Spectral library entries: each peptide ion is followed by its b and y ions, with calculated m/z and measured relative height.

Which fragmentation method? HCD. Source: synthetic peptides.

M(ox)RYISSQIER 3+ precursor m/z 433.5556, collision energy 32
175.119 49 y1
209.126 2 y3²⁺
234.107 4 b3²⁺
273.156 2 y4²⁺
290.649 1 b4²⁺
304.162 42 y2
334.165 12 b5²⁺
417.246 100 y3
467.207 52 b3
545.304 41 y4
576.312 3 y9²⁺
580.291 53 b4
632.336 50 y5
667.323 26 b5
719.368 39 y6
754.355 9 b6
882.414 7 b7

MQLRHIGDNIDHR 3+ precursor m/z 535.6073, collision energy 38
175.119 40 y1
260.106 9 b2
312.178 100 y2
333.679 6 b5²⁺
390.221 3 b6²⁺
418.732 2 b7²⁺
427.205 11 y3
470.236 2 y8²⁺
476.245 7 b8²⁺
529.292 17 b4
533.267 8 b9²⁺
538.765 2 y9²⁺
540.289 2 y4
616.816 3 y10²⁺
647.322 2 b11²⁺
654.332 12 y5
666.350 26 b5
673.358 11 y11²⁺
737.387 7 y12²⁺
779.435 2 b6
826.380 15 y7
939.464 3 y8
951.483 3 b8
1065.526 3 b9
1076.523 2 y9
1293.637 2 b11

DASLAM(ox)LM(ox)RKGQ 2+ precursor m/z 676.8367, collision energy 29
147.076 26 y1
187.071 24 b2
204.098 7 y2
274.103 63 b3
332.193 15 y3
387.187 20 b4
448.228 8 y7²⁺
458.225 23 b5
483.747 32 y8²⁺
488.294 26 y4
540.289 28 y9²⁺
575.291 12 b10²⁺
583.805 45 y10²⁺
603.802 29 b11²⁺
605.260 10 b6
619.323 100 y11²⁺
635.329 25 y5
718.344 4 b7
748.413 24 y6
895.449 27 y7
966.486 46 y8
1021.481 5 b9
1079.570 6 y9
1166.602 4 y10
1206.597 4 b11

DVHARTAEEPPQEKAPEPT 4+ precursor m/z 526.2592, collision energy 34
120.066 4 y1
212.103 1 b4²⁺
215.103 4 b2
217.118 100 y2
290.154 2 b5²⁺
294.147 1 b8³⁺
337.161 1 b9³⁺
340.677 2 b6²⁺
352.162 14 b3
369.512 1 b10³⁺
376.196 6 b7²⁺
386.198 1 y7²⁺
401.863 1 b11³⁺
423.199 3 b4
440.717 20 b8²⁺
443.214 3 y4
444.549 1 b12³⁺
487.564 1 b13³⁺
498.753 1 y9²⁺
505.239 63 b9²⁺
514.251 1 y5
530.262 1 b14³⁺
547.280 1 y10²⁺
553.765 42 b10²⁺
553.941 14 b15³⁺
579.300 2 b5
586.292 5 b16³⁺
602.291 3 b11²⁺
611.801 1 y11²⁺
629.306 4 b17³⁺
629.978 2 y17³⁺
642.346 1 y6
666.321 8 b12²⁺
680.347 1 b6
730.842 6 b13²⁺
751.385 2 b7
771.388 2 y7
794.889 1 b14²⁺
830.408 3 b15²⁺
880.427 6 b8
899.447 1 y8
1009.470 24 b9
1106.522 1 b10

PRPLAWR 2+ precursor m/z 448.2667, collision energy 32
175.119 36 y1
254.161 44 b2
268.171 1 b5²⁺
321.690 6 y5²⁺
361.198 3 y2
399.740 7 y6²⁺
432.235 5 y3
464.298 3 b4
535.335 19 b5
545.319 3 y4
642.372 100 y5
721.414 14 b6

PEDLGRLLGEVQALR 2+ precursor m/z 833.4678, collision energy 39
175.119 59 y1
227.103 16 b2
288.203 7 y2
342.130 54 b3
359.240 6 y3
391.214 1 b7²⁺
447.756 2 b8²⁺
455.214 6 b4
487.299 6 y4
512.235 1 b5
540.788 16 b10²⁺
577.854 2 y10²⁺
586.367 25 y5
590.322 3 b11²⁺
606.365 7 y11²⁺
654.351 5 b12²⁺
662.907 100 y12²⁺
668.336 10 b6
689.870 1 b13²⁺
715.410 4 y6
720.420 22 y13²⁺
772.431 36 y7
781.420 3 b7
784.941 3 y14²⁺
885.515 27 y8
894.504 6 b8
951.526 4 b9
998.599 31 y9
1080.568 31 b10
1179.637 10 b11
1378.733 6 b13
1491.817 3 b14

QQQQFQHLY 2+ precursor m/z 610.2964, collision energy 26
182.081 68 y1
257.124 62 b2
295.165 31 y2
385.183 38 b3
432.224 74 y3
463.217 34 b7²⁺
519.759 34 b8²⁺
560.283 39 y4
707.351 100 y5
835.410 71 y6
963.468 81 y7

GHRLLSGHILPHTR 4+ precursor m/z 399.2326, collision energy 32
175.119 15 y1
176.098 4 b3²⁺
195.088 9 b2
207.116 10 y3²⁺
232.640 3 b4²⁺
255.643 22 y4²⁺
276.167 15 y2
286.828 4 b8³⁺
289.182 2 b5²⁺
291.840 2 y7³⁺
312.185 1 y5²⁺
332.698 5 b6²⁺
339.858 1 y9³⁺
351.189 9 b3
361.209 4 b7²⁺
413.226 24 y3
429.738 58 b8²⁺
437.256 2 y7²⁺
464.273 6 b4
465.767 1 y8²⁺
467.281 1 y12³⁺
486.280 6 b9²⁺
509.283 2 y9²⁺
510.278 100 y4
542.822 1 b10²⁺
565.825 1 y10²⁺
577.357 5 b5
623.362 16 y5
664.389 6 b6
721.410 30 b7
736.446 7 y6
858.469 10 b8

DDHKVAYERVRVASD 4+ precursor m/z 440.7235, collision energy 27
134.045 19 y1
221.077 4 y2
231.061 4 b2
298.145 7 b5²⁺
333.664 3 b6²⁺
368.120 5 b3
422.226 4 y11³⁺
464.925 5 y12³⁺
466.251 9 y8²⁺
496.215 9 b4
510.611 50 y13³⁺
513.939 4 b13³⁺
542.950 10 b14³⁺
547.783 52 y9²⁺
548.953 22 y14³⁺
583.302 100 y10²⁺
595.283 3 b5
632.836 22 y11²⁺
696.883 8 y12²⁺